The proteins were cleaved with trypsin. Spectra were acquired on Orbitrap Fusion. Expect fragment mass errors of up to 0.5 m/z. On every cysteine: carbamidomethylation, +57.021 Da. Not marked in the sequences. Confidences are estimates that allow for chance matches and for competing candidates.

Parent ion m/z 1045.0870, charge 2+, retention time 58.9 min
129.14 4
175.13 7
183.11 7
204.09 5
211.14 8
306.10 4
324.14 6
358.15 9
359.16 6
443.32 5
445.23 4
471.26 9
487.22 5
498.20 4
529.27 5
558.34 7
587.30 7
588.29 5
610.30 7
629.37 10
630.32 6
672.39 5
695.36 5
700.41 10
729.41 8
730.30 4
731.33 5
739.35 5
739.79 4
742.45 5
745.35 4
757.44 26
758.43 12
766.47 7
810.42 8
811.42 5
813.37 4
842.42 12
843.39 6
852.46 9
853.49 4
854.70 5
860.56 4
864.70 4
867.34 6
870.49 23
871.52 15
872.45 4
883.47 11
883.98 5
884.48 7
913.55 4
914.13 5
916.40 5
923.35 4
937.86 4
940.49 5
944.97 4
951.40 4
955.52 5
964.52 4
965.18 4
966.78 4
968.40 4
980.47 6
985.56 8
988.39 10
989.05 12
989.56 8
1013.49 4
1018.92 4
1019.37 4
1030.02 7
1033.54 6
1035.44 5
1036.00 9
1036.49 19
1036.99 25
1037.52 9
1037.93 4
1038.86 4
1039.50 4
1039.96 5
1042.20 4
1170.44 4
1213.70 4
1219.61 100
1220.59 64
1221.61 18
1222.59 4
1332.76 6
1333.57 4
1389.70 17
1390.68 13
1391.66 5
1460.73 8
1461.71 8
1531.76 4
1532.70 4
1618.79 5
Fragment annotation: 175.13 y1+ +R, 487.22 y4+ +QIA, 871.52 y8+, 985.56 y9+ +N, 1219.61 y11+ +PH, 1332.76 y12+ +L, 1389.70 y13+ +G, 695.36 y13++, 1460.73 y14+ +A, 1618.79 y16+ +SA, 810.42 y16++, 883.47 y17++ +F, 988.39 y19++ +PL, 211.14 b2+ +IP, 324.14 b3+ +L, 471.26 b4+ +F, 629.37 b6+ +SA, 700.41 b7+ +A, 757.44 b8+ +G, 870.49 b9+ +L, 739.35 b8-H2O+, 852.46 b9-H2O+, 183.11 a2+, 443.32 a4+, 672.39 a7+, 729.41 a8+, 842.42 a9+, 1036.00 precursor-H2O++, 758.43 b8+ isotope, 872.45 y8+ isotope, 1220.59 y11+ isotope, 1333.57 y12+ isotope, 1390.68 y13+ isotope, 1461.71 y14+ isotope
Peptide candidates:
1. IPLFSAAGLPHNE[Methyl]IGAQIAR (prob. 0.45)
Observed mass: 2088.159 Da